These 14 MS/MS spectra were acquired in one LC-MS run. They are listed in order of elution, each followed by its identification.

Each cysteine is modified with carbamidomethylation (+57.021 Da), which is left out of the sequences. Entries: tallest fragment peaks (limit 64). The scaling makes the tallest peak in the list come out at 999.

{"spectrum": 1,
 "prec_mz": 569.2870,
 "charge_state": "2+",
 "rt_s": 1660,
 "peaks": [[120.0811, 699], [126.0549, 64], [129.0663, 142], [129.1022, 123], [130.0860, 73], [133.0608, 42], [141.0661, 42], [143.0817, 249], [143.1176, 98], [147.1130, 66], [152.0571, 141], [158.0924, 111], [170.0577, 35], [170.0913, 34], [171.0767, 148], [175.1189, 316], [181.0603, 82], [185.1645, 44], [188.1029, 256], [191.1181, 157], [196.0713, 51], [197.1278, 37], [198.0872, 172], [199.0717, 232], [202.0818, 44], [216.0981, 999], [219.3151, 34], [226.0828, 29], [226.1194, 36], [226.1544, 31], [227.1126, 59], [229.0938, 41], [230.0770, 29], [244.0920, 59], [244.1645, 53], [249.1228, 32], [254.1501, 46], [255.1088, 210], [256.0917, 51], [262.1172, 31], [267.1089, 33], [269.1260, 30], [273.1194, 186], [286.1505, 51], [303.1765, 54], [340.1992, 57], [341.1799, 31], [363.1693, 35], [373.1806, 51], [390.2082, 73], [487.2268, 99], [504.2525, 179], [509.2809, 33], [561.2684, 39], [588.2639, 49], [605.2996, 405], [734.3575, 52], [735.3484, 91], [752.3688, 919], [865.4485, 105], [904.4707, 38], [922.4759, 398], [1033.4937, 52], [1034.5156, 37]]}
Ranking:
1) NTGIFTNSQR (0.99)
Marked peaks: y(1) at 175.1189, y(2) at 303.1765, y(3) at 390.2082, y(4) at 504.2525, y(5) at 605.2996, y(6) at 752.3688, y(7) at 865.4485, y(8) at 922.4759, b(2) at 216.0981, b(3) at 273.1194, y(1)-17 at 158.0924, y(2)-17 at 286.1505, y(3)-17 at 373.1806, y(4)-17 at 487.2268, y(6)-18 at 734.3575, y(6)-17 at 735.3484, y(8)-18 at 904.4707, b(2)-18 at 198.0872, b(2)-17 at 199.0717, b(3)-18 at 255.1088, b(3)-17 at 256.0917, a(2) at 188.1029, int(NS) at 202.0818, int(FT) at 249.1228, int(FTN) at 363.1693, imm(F) at 120.0811

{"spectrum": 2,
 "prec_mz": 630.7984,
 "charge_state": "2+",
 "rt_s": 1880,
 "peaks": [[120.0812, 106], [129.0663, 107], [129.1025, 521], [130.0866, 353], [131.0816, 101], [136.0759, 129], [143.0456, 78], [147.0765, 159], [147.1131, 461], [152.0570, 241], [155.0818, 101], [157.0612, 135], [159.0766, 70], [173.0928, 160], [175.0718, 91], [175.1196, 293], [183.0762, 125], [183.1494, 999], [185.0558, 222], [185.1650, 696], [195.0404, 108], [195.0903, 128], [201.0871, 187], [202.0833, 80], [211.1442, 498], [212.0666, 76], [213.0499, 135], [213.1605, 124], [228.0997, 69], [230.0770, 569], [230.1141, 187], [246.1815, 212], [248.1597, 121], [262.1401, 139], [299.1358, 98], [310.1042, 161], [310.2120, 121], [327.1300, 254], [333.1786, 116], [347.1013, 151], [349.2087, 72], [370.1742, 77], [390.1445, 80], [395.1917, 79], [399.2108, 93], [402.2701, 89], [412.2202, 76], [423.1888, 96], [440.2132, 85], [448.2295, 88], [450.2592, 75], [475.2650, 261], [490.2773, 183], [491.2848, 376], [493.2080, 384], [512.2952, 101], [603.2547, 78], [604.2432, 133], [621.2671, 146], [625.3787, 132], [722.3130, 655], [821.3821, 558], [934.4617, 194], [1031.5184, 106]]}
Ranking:
1) DNPLVTQCADK (0.99)
Marked peaks: y(1) at 147.1131, y(2) at 262.1401, y(3) at 333.1786, y(4) at 493.2080, y(5) at 621.2671, y(6) at 722.3130, y(7) at 821.3821, y(8) at 934.4617, y(9) at 1031.5184, b(2) at 230.0770, b(3) at 327.1300, b(4) at 440.2132, y(1)-18 at 129.1025, y(1)-17 at 130.0866, y(5)-18 at 603.2547, y(5)-17 at 604.2432, b(2)-18 at 212.0666, b(2)-17 at 213.0499, b(3)-17 at 310.1042, b(4)-17 at 423.1888, a(2) at 202.0833, a(3) at 299.1358, a(4) at 412.2202, int(PLV) at 310.2120, int(CAD) at 347.1013, int(TQC) at 390.1445

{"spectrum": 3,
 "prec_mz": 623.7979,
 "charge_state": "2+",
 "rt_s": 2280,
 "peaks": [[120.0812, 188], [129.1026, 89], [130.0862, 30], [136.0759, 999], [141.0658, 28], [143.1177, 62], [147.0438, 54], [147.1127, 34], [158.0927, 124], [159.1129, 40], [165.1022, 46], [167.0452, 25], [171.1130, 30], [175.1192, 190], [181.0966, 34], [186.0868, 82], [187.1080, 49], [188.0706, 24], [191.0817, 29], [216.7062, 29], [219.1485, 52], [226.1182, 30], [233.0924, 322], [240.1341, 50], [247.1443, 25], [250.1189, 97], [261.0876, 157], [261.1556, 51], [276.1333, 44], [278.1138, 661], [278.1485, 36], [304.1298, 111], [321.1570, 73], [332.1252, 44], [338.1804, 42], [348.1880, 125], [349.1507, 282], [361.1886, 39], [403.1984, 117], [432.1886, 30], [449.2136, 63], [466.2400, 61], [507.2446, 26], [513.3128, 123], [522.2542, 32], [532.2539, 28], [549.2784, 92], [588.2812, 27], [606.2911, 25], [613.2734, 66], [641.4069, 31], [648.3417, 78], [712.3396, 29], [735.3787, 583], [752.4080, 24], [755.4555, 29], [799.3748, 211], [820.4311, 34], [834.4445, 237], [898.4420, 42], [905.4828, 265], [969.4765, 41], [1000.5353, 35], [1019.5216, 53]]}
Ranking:
1) YNAVSVM[Oxidation]QYR (0.99)
Marked peaks: y(1) at 175.1192, y(2) at 338.1804, y(3) at 466.2400, y(4) at 613.2734, y(5) at 712.3396, y(6) at 799.3748, y(7) at 898.4420, y(8) at 969.4765, b(2) at 278.1138, b(3) at 349.1507, y(1)-17 at 158.0927, y(3)-17 at 449.2136, y(4)-64 at 549.2784, y(5)-64 at 648.3417, y(6)-64 at 735.3787, y(7)-64 at 834.4445, y(8)-64 at 905.4828, y(9)-64 at 1019.5216, b(2)-17 at 261.0876, b(3)-17 at 332.1252, a(2) at 250.1189, a(3) at 321.1570, int(AV-28) at 143.1177, int(VS-28) at 159.1129, int(AV) at 171.1130, int(NA) at 186.0868, int(VS) at 187.1080, imm(Y) at 136.0759

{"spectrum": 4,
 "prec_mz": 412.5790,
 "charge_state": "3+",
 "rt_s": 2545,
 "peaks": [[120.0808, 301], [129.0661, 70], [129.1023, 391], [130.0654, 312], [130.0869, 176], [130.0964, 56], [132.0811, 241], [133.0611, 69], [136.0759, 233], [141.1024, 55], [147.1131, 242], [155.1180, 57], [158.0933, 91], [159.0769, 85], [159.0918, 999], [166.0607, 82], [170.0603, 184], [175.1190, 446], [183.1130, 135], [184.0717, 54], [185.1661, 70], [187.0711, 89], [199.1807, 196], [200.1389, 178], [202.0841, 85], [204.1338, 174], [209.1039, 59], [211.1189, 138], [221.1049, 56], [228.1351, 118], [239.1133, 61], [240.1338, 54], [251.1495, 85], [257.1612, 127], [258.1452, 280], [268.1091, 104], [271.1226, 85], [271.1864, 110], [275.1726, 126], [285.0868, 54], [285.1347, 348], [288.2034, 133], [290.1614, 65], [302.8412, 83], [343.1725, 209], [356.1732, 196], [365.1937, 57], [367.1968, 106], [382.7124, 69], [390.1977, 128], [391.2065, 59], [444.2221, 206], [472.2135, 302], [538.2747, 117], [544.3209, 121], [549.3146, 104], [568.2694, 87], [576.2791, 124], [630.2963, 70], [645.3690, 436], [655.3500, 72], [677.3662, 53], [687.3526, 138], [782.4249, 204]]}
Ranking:
1) IINLHTQLQR (0.90)
Marked peaks: y(1) at 175.1190, y(4) at 544.3209, y(5) at 645.3690, y(6) at 782.4249, y(1)-17 at 158.0933, y(6)-18^2 at 382.7124, a(2) at 199.1807

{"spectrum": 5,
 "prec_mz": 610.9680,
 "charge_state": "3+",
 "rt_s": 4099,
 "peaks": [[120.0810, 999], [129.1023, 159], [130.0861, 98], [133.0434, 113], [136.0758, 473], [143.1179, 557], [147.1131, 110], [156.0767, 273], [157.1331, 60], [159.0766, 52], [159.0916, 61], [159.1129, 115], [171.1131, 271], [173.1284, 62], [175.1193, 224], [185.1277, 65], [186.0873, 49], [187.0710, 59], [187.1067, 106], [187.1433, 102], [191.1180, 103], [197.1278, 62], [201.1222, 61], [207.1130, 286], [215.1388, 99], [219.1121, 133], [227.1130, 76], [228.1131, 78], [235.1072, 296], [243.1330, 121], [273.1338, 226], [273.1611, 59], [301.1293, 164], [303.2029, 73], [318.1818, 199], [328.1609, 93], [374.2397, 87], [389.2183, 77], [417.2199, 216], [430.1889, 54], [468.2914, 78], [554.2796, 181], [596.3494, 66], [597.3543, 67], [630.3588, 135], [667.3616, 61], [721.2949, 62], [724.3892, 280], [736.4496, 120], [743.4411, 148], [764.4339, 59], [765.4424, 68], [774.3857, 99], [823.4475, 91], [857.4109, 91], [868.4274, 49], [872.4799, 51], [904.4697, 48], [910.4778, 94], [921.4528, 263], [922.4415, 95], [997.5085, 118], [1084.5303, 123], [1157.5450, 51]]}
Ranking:
1) GLFAVGECSSVGLHGANR (0.99)
Marked peaks: y(1) at 175.1193, y(4) at 417.2199, y(5) at 554.2796, y(6) at 667.3616, y(7) at 724.3892, y(8) at 823.4475, y(9) at 910.4778, y(10) at 997.5085, y(11) at 1157.5450, b(2) at 171.1131, b(3) at 318.1818, b(4) at 389.2183, a(2) at 143.1179, imm(F) at 120.0810, imm(C(cam)) at 133.0434
Probable co-eluting peptide: YALEIANAAGVK, charge 2, m/z 610.34; its peaks: y(1) at 147.1131, b(2) at 235.1072, y(3) at 303.2029, y(4) at 374.2397, y(7) at 630.3588, y(8) at 743.4411, y(9) at 872.4799

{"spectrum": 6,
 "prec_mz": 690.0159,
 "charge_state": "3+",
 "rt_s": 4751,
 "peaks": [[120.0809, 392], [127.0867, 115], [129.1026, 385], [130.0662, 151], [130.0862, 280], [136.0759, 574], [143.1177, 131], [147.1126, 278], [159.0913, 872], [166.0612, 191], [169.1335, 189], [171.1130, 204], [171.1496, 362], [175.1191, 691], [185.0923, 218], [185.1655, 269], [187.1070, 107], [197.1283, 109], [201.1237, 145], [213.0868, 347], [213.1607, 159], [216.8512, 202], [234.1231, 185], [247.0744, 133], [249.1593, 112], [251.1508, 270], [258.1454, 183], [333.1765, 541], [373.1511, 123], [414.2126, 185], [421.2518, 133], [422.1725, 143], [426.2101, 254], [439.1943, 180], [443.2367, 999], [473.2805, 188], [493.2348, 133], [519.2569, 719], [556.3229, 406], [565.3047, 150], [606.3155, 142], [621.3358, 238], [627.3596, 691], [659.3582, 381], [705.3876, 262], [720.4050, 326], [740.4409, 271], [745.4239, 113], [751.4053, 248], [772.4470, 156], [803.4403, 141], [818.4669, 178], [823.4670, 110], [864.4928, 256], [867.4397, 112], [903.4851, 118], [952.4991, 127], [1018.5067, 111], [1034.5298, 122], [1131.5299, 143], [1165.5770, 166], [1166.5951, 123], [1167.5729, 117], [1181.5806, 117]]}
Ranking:
1) IHGLAEVM[Oxidation]QGEM[Oxidation]IALPGNR (0.99)
Marked peaks: y(1) at 175.1191, y(4) at 443.2367, y(5) at 556.3229, y(6) at 627.3596, y(7) at 740.4409, b(2) at 251.1508, b(4) at 421.2518, b(6) at 621.3358, b(7) at 720.4050, b(8) at 867.4397, y(4)-17 at 426.2101, b(8)-64 at 803.4403

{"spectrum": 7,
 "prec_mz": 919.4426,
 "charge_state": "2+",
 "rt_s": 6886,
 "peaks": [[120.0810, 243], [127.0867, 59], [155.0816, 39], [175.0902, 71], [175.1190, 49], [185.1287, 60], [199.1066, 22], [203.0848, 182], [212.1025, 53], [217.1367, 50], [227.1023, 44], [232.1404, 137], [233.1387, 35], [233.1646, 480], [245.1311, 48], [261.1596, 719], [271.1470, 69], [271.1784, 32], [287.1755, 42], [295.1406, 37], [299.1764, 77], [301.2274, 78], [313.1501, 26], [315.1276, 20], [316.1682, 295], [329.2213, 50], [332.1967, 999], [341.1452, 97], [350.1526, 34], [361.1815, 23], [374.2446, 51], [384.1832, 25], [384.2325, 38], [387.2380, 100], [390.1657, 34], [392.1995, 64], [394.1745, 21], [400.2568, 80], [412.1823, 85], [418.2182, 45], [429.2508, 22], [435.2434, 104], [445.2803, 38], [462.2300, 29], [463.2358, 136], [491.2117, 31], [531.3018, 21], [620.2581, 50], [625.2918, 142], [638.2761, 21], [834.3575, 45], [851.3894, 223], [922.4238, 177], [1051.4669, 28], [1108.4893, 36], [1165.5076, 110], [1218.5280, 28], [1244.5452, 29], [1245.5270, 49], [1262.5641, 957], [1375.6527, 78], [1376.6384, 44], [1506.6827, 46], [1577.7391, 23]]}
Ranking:
1) FIAMLPGGEAPEYTEGR (0.99)
Marked peaks: y(1) at 175.1190, y(2) at 232.1404, y(3) at 361.1815, y(4) at 462.2300, y(5) at 625.2918, y(7) at 851.3894, y(8) at 922.4238, y(9) at 1051.4669, y(10) at 1108.4893, y(11) at 1165.5076, y(12) at 1262.5641, y(13) at 1375.6527, y(14) at 1506.6827, y(15) at 1577.7391, b(2) at 261.1596, b(3) at 332.1967, b(4) at 463.2358, y(7)-17 at 834.3575, y(12)-18 at 1244.5452, y(12)-17 at 1245.5270, a(2) at 233.1646, a(4) at 435.2434, int(PG-28) at 127.0867, int(PG) at 155.0816, int(AM-28) at 175.0902, int(IA) at 185.1287, int(PE-28) at 199.1066, int(AM) at 203.0848, int(PGG) at 212.1025, int(ML-28) at 217.1367, int(PE) at 227.1023, int(ML) at 245.1311, int(GGEA) at 315.1276, int(IAM) at 316.1682, int(PGGE) at 341.1452, int(PEY) at 390.1657, int(PGGEA) at 412.1823, int(IAML) at 429.2508, int(PEYT) at 491.2117, int(PEYTE) at 620.2581, imm(F) at 120.0810

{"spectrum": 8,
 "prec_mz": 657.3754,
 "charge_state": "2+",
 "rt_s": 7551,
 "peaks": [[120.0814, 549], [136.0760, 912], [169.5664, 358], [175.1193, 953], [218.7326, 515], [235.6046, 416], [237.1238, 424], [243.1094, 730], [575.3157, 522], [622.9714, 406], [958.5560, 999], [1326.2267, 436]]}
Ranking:
1) AGNLSIELVLER (0.90)
Marked peaks: y(1) at 175.1193, y(8) at 958.5560, b(3) at 243.1094

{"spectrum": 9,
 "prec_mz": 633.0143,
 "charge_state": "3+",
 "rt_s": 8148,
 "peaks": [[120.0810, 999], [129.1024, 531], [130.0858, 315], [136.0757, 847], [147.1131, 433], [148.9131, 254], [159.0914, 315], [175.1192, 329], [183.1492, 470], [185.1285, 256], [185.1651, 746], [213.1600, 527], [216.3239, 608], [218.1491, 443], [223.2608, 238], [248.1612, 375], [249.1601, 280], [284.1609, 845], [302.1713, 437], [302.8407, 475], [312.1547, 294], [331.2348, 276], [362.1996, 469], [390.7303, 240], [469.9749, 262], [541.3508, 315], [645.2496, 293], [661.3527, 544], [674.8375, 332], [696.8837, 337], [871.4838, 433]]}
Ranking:
1) VIESLINAGEPLGLEAGSK (0.90)
Marked peaks: y(1) at 147.1131, y(4) at 362.1996, y(7) at 661.3527, y(9) at 871.4838, b(2) at 213.1600, y(1)-18 at 129.1024, y(1)-17 at 130.0858, a(2) at 185.1651

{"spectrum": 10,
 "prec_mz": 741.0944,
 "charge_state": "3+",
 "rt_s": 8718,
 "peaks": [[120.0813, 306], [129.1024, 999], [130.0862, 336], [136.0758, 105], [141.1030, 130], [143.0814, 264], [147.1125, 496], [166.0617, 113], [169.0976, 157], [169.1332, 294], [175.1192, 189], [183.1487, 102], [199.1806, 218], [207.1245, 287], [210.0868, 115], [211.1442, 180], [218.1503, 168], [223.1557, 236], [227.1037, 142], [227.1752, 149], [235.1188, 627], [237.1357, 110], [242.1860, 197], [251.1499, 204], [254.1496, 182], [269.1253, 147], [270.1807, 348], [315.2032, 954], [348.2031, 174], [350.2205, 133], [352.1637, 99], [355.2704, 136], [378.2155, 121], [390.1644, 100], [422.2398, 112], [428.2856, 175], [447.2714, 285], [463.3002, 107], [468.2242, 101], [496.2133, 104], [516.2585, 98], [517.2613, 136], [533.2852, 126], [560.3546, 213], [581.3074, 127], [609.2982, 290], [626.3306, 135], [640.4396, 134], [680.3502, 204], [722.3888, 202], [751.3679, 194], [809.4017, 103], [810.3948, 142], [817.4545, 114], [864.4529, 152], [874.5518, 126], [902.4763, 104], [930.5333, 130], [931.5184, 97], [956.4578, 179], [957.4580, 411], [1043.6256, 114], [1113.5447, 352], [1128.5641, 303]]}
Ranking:
1) AALGSDVHIILDAAPHIVIPAK (0.90)
Marked peaks: y(1) at 147.1125, y(2) at 218.1503, y(3) at 315.2032, y(4) at 428.2856, y(6) at 640.4396, y(8) at 874.5518, b(2) at 143.0814, b(8) at 751.3679, b(9) at 864.4529, y(1)-18 at 129.1024, y(1)-17 at 130.0862, int(PHI) at 348.2031, int(VHI) at 350.2205, int(DVH) at 352.1637, int(PHIV) at 447.2714, int(VHII) at 463.3002, int(PHIVI) at 560.3546
Probable co-eluting peptide: IKLPEYLGFFAGK, charge 2, m/z 741.92; its peaks: b(2) at 242.1860, b(3) at 355.2704, y(4) at 422.2398, y(6) at 626.3306, y(8) at 902.4763, y(10) at 1128.5641

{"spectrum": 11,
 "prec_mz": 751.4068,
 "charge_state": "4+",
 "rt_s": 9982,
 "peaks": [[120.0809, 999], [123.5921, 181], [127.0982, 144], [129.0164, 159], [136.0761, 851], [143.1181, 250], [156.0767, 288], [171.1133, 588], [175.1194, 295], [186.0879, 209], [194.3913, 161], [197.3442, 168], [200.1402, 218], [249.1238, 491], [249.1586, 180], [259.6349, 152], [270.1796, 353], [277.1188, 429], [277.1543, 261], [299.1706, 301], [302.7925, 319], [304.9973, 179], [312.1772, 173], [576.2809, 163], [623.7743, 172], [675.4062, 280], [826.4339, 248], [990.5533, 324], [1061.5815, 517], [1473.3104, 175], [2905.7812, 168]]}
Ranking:
1) VAVVGGGNTAVEEALYLANIASEVHLIHR (0.90)
Marked peaks: y(1) at 175.1194, y(2) at 312.1772, y(5) at 675.4062, y(8) at 990.5533, y(9) at 1061.5815, b(2) at 171.1133, b(3) at 270.1796, b(10) at 826.4339, a(2) at 143.1181, int(AN) at 186.0879, int(LY-28) at 249.1586, int(LY) at 277.1543, int(LAN) at 299.1706, imm(Y) at 136.0761

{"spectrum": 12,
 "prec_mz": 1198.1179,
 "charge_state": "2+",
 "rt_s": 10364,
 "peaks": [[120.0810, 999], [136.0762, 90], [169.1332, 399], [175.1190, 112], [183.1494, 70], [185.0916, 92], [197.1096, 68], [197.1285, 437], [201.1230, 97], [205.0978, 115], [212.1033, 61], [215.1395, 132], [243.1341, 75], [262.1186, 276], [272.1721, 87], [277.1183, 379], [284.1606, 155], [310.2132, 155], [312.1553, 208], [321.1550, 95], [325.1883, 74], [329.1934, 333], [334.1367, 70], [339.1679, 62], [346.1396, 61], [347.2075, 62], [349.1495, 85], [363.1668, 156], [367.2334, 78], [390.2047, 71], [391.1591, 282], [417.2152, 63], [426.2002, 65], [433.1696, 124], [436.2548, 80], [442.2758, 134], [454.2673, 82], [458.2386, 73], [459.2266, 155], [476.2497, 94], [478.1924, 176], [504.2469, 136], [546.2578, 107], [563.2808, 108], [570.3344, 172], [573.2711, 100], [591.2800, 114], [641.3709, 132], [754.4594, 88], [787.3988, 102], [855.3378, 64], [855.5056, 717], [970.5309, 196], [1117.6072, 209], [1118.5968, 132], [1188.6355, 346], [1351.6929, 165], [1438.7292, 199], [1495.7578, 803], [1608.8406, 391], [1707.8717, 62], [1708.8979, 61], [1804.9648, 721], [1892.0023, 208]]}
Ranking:
1) GGFELSPVLGSYAFDTLAQIGPR (0.99)
Marked peaks: y(1) at 175.1190, y(2) at 272.1721, y(3) at 329.1934, y(4) at 442.2758, y(5) at 570.3344, y(6) at 641.3709, y(7) at 754.4594, y(8) at 855.5056, y(9) at 970.5309, y(10) at 1117.6072, y(11) at 1188.6355, y(12) at 1351.6929, y(13) at 1438.7292, y(14) at 1495.7578, y(15) at 1608.8406, y(17) at 1804.9648, y(18) at 1892.0023, b(3) at 262.1186, b(4) at 391.1591, b(5) at 504.2469, b(6) at 591.2800, b(8) at 787.3988, b(6)-18 at 573.2711, a(4) at 363.1668, a(5) at 476.2497, a(6) at 563.2808, int(PV-28) at 169.1332, int(SP) at 185.0916, int(PV) at 197.1285, int(LS) at 201.1230, int(GF) at 205.0978, int(TL) at 215.1395, int(EL) at 243.1341, int(FE) at 277.1183, int(SPV) at 284.1606, int(PVL) at 310.2132, int(PVLG) at 367.2334, int(FEL) at 390.2047, int(PVLGS) at 454.2673, imm(F) at 120.0810, imm(Y) at 136.0762

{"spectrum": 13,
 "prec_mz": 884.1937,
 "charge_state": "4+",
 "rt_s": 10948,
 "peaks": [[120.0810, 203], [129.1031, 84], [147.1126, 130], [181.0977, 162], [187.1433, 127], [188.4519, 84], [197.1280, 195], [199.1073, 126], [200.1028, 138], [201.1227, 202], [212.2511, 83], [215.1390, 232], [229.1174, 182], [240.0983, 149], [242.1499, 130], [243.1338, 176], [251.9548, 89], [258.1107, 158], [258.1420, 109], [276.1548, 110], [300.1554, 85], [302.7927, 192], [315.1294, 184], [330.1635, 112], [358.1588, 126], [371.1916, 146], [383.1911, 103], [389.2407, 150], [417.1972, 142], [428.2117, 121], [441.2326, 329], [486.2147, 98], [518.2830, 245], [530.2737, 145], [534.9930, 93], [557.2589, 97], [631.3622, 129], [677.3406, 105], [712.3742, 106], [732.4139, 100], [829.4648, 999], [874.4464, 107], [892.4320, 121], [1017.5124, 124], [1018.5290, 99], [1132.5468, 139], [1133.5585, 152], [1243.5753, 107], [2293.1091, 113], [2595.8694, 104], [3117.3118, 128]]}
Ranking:
1) ITDSLFSGAIADLTQADLEQLAQDGMPTIELEK (0.90)
Marked peaks: y(1) at 147.1126, y(2) at 276.1548, y(3) at 389.2407, y(4) at 518.2830, y(5) at 631.3622, y(6) at 732.4139, y(7) at 829.4648, y(9) at 1017.5124, y(10) at 1132.5468, b(2) at 215.1390, b(3) at 330.1635, b(4) at 417.1972, b(5) at 530.2737, b(6) at 677.3406, b(9) at 892.4320, y(1)-18 at 129.1031, y(2)-18 at 258.1420, y(11)-17 at 1243.5753, b(2)-18 at 197.1280, b(9)-18 at 874.4464, a(2) at 187.1433, int(PT-18) at 181.0977, int(PT) at 199.1073, int(QA) at 200.1028, int(SL) at 201.1227, int(DL) at 229.1174, int(QL) at 242.1499, int(LE) at 243.1338, int(IAD) at 300.1554, int(QAD) at 315.1294, int(DLE) at 358.1588, int(LEQ) at 371.1916, int(QADL) at 428.2117, int(PTIE) at 441.2326, int(DLEQ) at 486.2147, imm(F) at 120.0810, y(10) M+1 at 1133.5585

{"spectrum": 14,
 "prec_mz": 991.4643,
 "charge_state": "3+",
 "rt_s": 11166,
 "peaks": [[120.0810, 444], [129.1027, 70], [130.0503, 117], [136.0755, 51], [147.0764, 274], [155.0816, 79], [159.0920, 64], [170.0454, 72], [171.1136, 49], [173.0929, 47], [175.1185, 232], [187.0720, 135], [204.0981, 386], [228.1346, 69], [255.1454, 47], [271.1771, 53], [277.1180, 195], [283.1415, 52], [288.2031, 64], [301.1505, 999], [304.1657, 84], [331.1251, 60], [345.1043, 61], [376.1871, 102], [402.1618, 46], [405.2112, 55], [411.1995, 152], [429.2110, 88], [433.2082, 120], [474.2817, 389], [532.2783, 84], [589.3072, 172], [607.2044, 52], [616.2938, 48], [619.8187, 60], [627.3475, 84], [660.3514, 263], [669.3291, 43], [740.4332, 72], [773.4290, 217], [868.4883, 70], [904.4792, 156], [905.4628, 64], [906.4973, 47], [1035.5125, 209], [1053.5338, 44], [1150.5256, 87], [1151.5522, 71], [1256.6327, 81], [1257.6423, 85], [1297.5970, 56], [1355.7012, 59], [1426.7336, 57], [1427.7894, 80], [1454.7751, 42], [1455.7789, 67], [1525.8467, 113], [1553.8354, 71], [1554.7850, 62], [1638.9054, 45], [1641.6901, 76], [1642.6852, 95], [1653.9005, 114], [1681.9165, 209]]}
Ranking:
1) GVFEVLATGGDTALGGDDFDMMLADWIR (0.99)
Marked peaks: y(1) at 175.1185, y(2) at 288.2031, y(3) at 474.2817, y(4) at 589.3072, y(5) at 660.3514, y(6) at 773.4290, y(7) at 904.4792, y(8) at 1035.5125, y(9) at 1150.5256, y(10) at 1297.5970, y(14) at 1641.6901, b(3) at 304.1657, b(4) at 433.2082, b(5) at 532.2783, y(2)-17 at 271.1771, b(6)-18 at 627.3475, a(2) at 129.1027, a(4) at 405.2112, int(LGG) at 228.1346, int(TGGD) at 331.1251, int(GGDD) at 345.1043, int(VFE) at 376.1871, imm(F) at 120.0810, imm(W) at 159.0920, y(14) M+1 at 1642.6852
Probable co-eluting peptide: RVEIEIQGTTEVVVQPGQ, charge 2, m/z 991.53; its peaks: y(1) at 147.0764, y(2) at 204.0981, y(3) at 301.1505, y(4) at 429.2110, b(6) at 740.4332, b(7) at 868.4883, b(13) at 1454.7751, b(15) at 1681.9165

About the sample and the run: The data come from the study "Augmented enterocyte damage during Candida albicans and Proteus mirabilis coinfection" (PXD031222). The study's record names Candida albicans and Proteus mirabilis HI4320. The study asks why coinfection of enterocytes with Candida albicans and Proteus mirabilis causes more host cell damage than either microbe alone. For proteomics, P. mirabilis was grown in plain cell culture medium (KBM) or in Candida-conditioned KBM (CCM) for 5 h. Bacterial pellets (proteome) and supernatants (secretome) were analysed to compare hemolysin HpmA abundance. Conditions of this sample: strain: HI4320; medium: KBM cell culture medium; treatment: none (unconditioned medium); time: 5 h. Enzyme: trypsin. Note that the instrument was Q Exactive HF.